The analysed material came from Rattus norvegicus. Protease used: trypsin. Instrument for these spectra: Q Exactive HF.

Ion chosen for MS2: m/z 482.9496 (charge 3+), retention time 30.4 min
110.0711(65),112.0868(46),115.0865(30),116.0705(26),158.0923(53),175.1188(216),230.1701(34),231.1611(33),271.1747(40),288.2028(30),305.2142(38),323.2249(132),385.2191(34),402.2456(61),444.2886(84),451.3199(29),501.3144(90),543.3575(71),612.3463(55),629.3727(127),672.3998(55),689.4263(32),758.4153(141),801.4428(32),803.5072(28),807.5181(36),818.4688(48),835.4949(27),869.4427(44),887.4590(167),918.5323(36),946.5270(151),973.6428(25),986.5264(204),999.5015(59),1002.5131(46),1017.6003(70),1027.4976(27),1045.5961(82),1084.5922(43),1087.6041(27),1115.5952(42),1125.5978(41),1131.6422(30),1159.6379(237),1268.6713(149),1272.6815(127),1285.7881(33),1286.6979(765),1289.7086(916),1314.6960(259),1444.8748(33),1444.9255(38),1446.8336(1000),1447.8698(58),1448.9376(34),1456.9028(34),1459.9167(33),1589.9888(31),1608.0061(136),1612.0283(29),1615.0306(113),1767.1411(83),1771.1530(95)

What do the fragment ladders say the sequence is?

The precursor ion (m/z 482.9496, charge 3+) has a neutral mass of 1445.827 Da.

y ladder, starting at 19.018 for water plus a proton, read from the C-terminus:
y1 175.1188: +156.1010 = R
y2 288.2028: +113.0840 = L/I
y3 402.2456: +114.0428 = N
y4 501.3144: +99.0688 = V
y5 629.3727: +128.0583 = Q
y6 758.4153: +129.0426 = E
y7 887.4590: +129.0437 = E
y8 986.5264: +99.0674 = V
MH+ minus the last y ion: 460.31 = R with the terminal +304.21

b series from the N-terminal end, starting value H+ (1.007):
b? 689.4263: +688.4190 = a gap (residues unknown)
b? 818.4688: +129.0425 = E
b? 946.5270: +128.0582 = Q
b? 1045.5961: +99.0691 = V
b? 1159.6379: +114.0418 = N
From the final b ion to the whole peptide (MH+ minus water): 269.19 = a gap consistent with L/I + R

Spectrum assigned to [TMTpro]-RVEEQVNLR (calc. 1445.828 Da). The mass differences alone cannot distinguish L from I.

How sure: 0.99
Matched peaks: 112.0868 -> imm(R-NH3), 158.0923 -> y1-NH3, 175.1188 -> y1, 231.1611 -> b1(2+), 271.1747 -> y2-NH3, 288.2028 -> y2, 305.2142 -> whole tag, 385.2191 -> y3-NH3, 402.2456 -> y3, 501.3144 -> y4, 543.3575 -> b2-NH3, 612.3463 -> y5-NH3, 629.3727 -> y5, 672.3998 -> b3-NH3, 689.4263 -> b3, 758.4153 -> y6, 801.4428 -> b4-NH3, 818.4688 -> b4, 869.4427 -> y7-H2O, 887.4590 -> y7, 918.5323 -> a5, 946.5270 -> b5, 986.5264 -> y8, 1017.6003 -> a6, 1045.5961 -> b6, 1131.6422 -> a7, 1159.6379 -> b7, 1446.8336 -> p